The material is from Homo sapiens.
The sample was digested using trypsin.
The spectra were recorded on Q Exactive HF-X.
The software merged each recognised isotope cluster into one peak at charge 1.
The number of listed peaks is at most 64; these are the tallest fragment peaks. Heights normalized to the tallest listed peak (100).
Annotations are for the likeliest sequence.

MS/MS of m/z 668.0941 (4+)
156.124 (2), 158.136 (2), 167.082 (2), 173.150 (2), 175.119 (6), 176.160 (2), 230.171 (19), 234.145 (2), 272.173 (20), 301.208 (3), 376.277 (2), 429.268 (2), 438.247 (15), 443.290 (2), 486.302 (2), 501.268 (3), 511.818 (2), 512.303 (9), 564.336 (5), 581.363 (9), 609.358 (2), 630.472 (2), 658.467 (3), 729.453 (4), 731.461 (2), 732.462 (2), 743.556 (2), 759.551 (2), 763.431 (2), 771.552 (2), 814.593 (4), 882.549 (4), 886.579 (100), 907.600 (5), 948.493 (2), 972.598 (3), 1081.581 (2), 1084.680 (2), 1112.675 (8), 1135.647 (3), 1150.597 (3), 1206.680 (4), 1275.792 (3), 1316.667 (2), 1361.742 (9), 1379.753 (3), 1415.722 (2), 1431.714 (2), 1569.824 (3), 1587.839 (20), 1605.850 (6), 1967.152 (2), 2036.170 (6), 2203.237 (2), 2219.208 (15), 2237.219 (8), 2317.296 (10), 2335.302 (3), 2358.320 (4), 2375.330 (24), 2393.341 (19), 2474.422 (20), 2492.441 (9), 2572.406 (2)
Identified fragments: [(175.119, "y1 +R"), (272.173, "y2 +P"), (301.208, "b1 +(+229.16)-A"), (658.467, "b2 +K(+229.16)"), (771.552, "b3 +L"), (886.579, "b4 +D"), (1112.675, "b6 +PE"), (1967.152, "b12"), (438.247, "y4-H3PO4"), (2036.170, "b13-H3PO4"), (630.472, "a2"), (743.556, "a3"), (1084.680, "a6"), (230.171, "cleaved tag")]
Best candidate: (+229.16)-AK(+229.16)LDPEPEK(+229.16)AAES(+79.97)PS(+79.97)PR (prob. 99%)
Molecular formula: C102[13C]12H190N25[15N]3O40P2
Calculated mass: 2668.3483 Da
Precursor error: -0.4 ppm
Cleavages seen: 8 of 16
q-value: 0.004
Species: Homo sapiens
Observed mass: 2668.347 Da
Residues whose order the peaks leave open: P5-E6, P7-E12, S13-S15